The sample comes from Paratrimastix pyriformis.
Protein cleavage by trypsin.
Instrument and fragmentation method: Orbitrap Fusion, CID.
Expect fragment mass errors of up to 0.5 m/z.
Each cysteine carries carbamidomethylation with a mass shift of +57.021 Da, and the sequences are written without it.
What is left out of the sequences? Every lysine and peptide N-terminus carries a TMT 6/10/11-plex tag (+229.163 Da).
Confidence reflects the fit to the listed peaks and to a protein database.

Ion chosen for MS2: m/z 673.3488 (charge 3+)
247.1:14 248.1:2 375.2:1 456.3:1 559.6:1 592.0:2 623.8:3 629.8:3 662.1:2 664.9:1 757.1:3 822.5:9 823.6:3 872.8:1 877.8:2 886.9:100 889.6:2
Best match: ALELAALFTHTDMQPM
Posterior probability: 60%
Explained peaks:
* 247.1 = y2
* 757.1 = b12^2+
* 822.5 = b13^2+
* 886.9 = b14^2+